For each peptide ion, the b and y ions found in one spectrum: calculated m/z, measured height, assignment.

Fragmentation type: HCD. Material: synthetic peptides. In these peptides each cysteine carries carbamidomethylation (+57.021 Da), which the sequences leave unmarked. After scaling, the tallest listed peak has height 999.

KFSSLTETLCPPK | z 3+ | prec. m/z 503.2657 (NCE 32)
147.11 ... 220 = y1;
171.11 ... 30 = y3(2+);
244.17 ... 220 = y2;
276.17 ... 10 = b2;
332.69 ... 10 = b6(2+);
341.22 ... 999 = y3;
363.20 ... 20 = b3;
450.23 ... 130 = b4;
501.25 ... 440 = y4;
563.32 ... 260 = b5;
614.33 ... 200 = y5;
664.37 ... 100 = b6;
715.38 ... 330 = y6;
793.41 ... 100 = b7;
844.42 ... 150 = y7;
894.46 ... 60 = b8;
945.47 ... 40 = y8;
1007.54 ... 20 = b9

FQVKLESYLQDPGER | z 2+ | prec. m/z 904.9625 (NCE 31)
175.12 ... 60 = y1;
276.13 ... 400 = b2;
375.20 ... 110 = b3;
458.24 ... 999 = y4;
503.30 ... 20 = b4;
573.26 ... 40 = y5;
616.38 ... 110 = b5;
701.32 ... 40 = y6;
717.86 ... 100 = y12(2+);
745.42 ... 60 = b6;
767.40 ... 50 = y13(2+);
814.41 ... 70 = y7;
832.46 ... 20 = b7;
977.47 ... 110 = y8;
995.52 ... 20 = b8;
1064.50 ... 160 = y9;
1108.60 ... 20 = b9;
1193.54 ... 200 = y10;
1306.63 ... 200 = y11;
1351.69 ... 80 = b11;
1434.72 ... 80 = y12;
1533.79 ... 40 = y13

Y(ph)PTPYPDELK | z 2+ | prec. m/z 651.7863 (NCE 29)
147.11 ... 150 = y1;
260.20 ... 140 = y2;
341.09 ... 330 = b2;
382.69 ... 20 = y6(2+);
389.24 ... 50 = y3;
431.22 ... 160 = y7(2+);
442.14 ... 490 = b3;
481.75 ... 190 = y8(2+);
530.27 ... 50 = y9(2+);
539.19 ... 20 = b4;
601.32 ... 410 = y5;
702.25 ... 20 = b5;
764.38 ... 120 = y6;
861.44 ... 999 = y7;
962.48 ... 220 = y8;
1156.46 ... 20 = b9

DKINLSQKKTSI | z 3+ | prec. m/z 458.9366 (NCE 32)
132.10 ... 320 = y1;
219.13 ... 220 = y2;
244.13 ... 430 = b2;
288.69 ... 20 = y5(2+);
292.67 ... 10 = b5(2+);
320.18 ... 40 = y3;
336.19 ... 30 = b6(2+);
352.72 ... 10 = y6(2+);
357.21 ... 220 = b3;
396.23 ... 250 = y7(2+);
448.28 ... 210 = y4;
452.78 ... 180 = y8(2+);
471.26 ... 290 = b4;
509.80 ... 799 = y9(2+);
528.31 ... 100 = b9(2+);
566.34 ... 999 = y10(2+);
576.37 ... 270 = y5;
578.84 ... 90 = b10(2+);
584.34 ... 130 = b5;
622.35 ... 170 = b11(2+);
671.37 ... 30 = b6;
704.43 ... 80 = y6;
791.46 ... 240 = y7;
904.55 ... 50 = y8;
927.53 ... 20 = b8;
1018.59 ... 30 = y9

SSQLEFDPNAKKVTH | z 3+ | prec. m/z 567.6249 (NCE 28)
129.07 ... 90 = y2(2+);
156.08 ... 180 = y1;
175.07 ... 140 = b2;
257.12 ... 80 = y2;
303.13 ... 200 = b3;
356.19 ... 20 = y3;
399.24 ... 10 = y7(2+);
416.21 ... 120 = b4;
447.76 ... 999 = y8(2+);
484.29 ... 30 = y4;
505.27 ... 170 = y9(2+);
545.26 ... 40 = b5;
578.81 ... 509 = y10(2+);
612.38 ... 20 = y5;
643.33 ... 789 = y11(2+);
683.42 ... 20 = y6;
699.87 ... 849 = y12(2+);
763.90 ... 100 = y13(2+);
894.52 ... 90 = y8;
1009.54 ... 10 = y9;
1156.61 ... 10 = y10

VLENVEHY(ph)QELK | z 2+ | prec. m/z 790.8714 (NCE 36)
147.11 ... 999 = y1;
213.16 ... 869 = b2;
260.20 ... 679 = y2;
389.24 ... 140 = y3;
449.20 ... 90 = y6(2+);
456.25 ... 110 = b4;
563.25 ... 100 = y8(2+);
684.80 ... 140 = y10(2+);
741.34 ... 370 = y11(2+);
760.33 ... 549 = y5;
821.42 ... 120 = b7;
897.39 ... 709 = y6;
1026.43 ... 130 = y7;
1125.50 ... 350 = y8;
1239.54 ... 300 = y9;
1321.55 ... 340 = b10

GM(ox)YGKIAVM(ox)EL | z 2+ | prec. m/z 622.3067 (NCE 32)
132.10 ... 225 = y1;
205.06 ... 999 = b2;
261.14 ... 162 = y2;
368.13 ... 162 = b3;
369.19 ... 50 = b7(2+);
408.18 ... 562 = y3;
418.72 ... 100 = b8(2+);
425.15 ... 87 = b4;
492.24 ... 162 = b9(2+);
507.25 ... 112 = y4;
553.24 ... 100 = b5;
556.76 ... 25 = b10(2+);
578.29 ... 62 = y5;
666.33 ... 262 = b6;
691.37 ... 37 = y6;
737.37 ... 462 = b7;
819.46 ... 62 = y7;
836.43 ... 774 = b8;
876.49 ... 325 = y8;
983.47 ... 300 = b9;
1039.55 ... 562 = y9;
1112.51 ... 125 = b10

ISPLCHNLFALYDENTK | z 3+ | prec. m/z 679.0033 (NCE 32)
147.11 ... 70 = y1;
201.12 ... 480 = b2;
248.16 ... 160 = y2;
298.18 ... 20 = b3;
362.20 ... 220 = y3;
385.17 ... 90 = y6(2+);
411.70 ... 80 = b7(2+);
441.71 ... 200 = y7(2+);
468.24 ... 40 = b8(2+);
477.23 ... 210 = y8(2+);
491.25 ... 350 = y4;
541.78 ... 20 = b9(2+);
606.27 ... 559 = y5;
708.35 ... 30 = b6;
732.86 ... 60 = y12(2+);
769.34 ... 999 = y6;
812.87 ... 120 = y13(2+);
822.39 ... 130 = b7;
837.40 ... 10 = b14(2+);
869.42 ... 60 = y14(2+);
882.42 ... 629 = y7;
917.94 ... 440 = y15(2+);
935.48 ... 110 = b8;
953.46 ... 849 = y8;
961.46 ... 170 = y16(2+);
1082.55 ... 50 = b9;
1100.53 ... 280 = y9;
1153.58 ... 90 = b10;
1213.61 ... 90 = y10;
1266.67 ... 10 = b11;
1327.65 ... 90 = y11;
1464.71 ... 60 = y12;
1624.74 ... 20 = y13

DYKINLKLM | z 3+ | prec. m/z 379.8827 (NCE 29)
150.06 ... 539 = y1;
252.66 ... 60 = y4(2+);
263.14 ... 320 = y2;
279.10 ... 70 = b2;
309.69 ... 20 = y5(2+);
366.23 ... 40 = y6(2+);
391.24 ... 509 = y3;
407.19 ... 70 = b3;
430.28 ... 999 = y7(2+);
494.79 ... 30 = b8(2+);
504.32 ... 230 = y4;
511.81 ... 260 = y8(2+);
520.28 ... 150 = b4;
618.36 ... 190 = y5;
634.32 ... 70 = b5;
731.45 ... 190 = y6;
747.40 ... 40 = b6

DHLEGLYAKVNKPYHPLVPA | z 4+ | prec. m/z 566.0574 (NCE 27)
187.11 ... 999 = y2;
253.09 ... 160 = b2;
286.18 ... 30 = y3;
366.18 ... 70 = b3;
495.22 ... 20 = b4;
563.80 ... 20 = b10(2+);
589.31 ... 50 = b15(3+);
621.66 ... 40 = b16(3+);
659.35 ... 350 = b17(3+);
665.33 ... 20 = b6;
684.87 ... 10 = b12(2+);
692.37 ... 919 = b18(3+);
828.39 ... 20 = b7;
855.49 ... 50 = y15(2+);
883.45 ... 50 = b15(2+);
899.43 ... 20 = b8

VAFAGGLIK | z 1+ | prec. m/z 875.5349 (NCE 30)
147.11 ... 340 = y1;
171.11 ... 70 = b2;
260.20 ... 220 = y2;
318.18 ... 400 = b3;
373.28 ... 220 = y3;
389.22 ... 110 = b4;
430.30 ... 330 = y4;
446.24 ... 260 = b5;
487.32 ... 549 = y5;
503.26 ... 599 = b6;
558.36 ... 519 = y6;
616.35 ... 999 = b7;
705.43 ... 509 = y7;
729.43 ... 180 = b8;
776.47 ... 130 = y8

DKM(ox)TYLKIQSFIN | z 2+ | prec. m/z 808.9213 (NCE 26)
244.13 ... 416 = b2;
246.14 ... 250 = y2;
480.25 ... 83 = y4;
492.21 ... 166 = b4;
569.30 ... 166 = b9(2+);
608.30 ... 83 = y5;
655.28 ... 333 = b5;
686.35 ... 666 = b11(2+);
742.89 ... 999 = b12(2+);
751.41 ... 333 = y12(2+);
768.36 ... 500 = b6;
849.48 ... 166 = y7;
896.45 ... 166 = b7;
962.57 ... 250 = y8;
1009.54 ... 250 = b8;
1137.60 ... 166 = b9;
1226.68 ... 83 = y10;
1371.70 ... 166 = b11;
1373.71 ... 250 = y11

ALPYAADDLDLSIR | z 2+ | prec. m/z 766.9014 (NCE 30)
175.12 ... 40 = y1;
185.13 ... 40 = b2;
282.18 ... 20 = b3;
288.20 ... 20 = y2;
375.24 ... 40 = y3;
445.24 ... 20 = b4;
488.32 ... 80 = y4;
603.35 ... 70 = y5;
626.31 ... 20 = y11(2+);
674.84 ... 999 = y12(2+);
716.43 ... 100 = y6;
731.38 ... 30 = y13(2+);
831.46 ... 160 = y7;
946.48 ... 220 = y8;
1017.52 ... 390 = y9;
1088.56 ... 569 = y10;
1251.62 ... 210 = y11;
1348.67 ... 150 = y12

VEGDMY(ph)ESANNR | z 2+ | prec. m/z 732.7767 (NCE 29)
175.12 ... 80 = y1;
229.12 ... 519 = b2;
286.14 ... 60 = b3;
289.16 ... 50 = y2;
401.17 ... 180 = b4;
403.20 ... 160 = y3;
474.24 ... 200 = y4;
532.70 ... 240 = y8(2+);
561.27 ... 470 = y5;
618.72 ... 190 = y10(2+);
683.24 ... 180 = y11(2+);
690.32 ... 450 = y6;
933.35 ... 709 = y7;
1064.39 ... 370 = y8;
1236.44 ... 999 = y10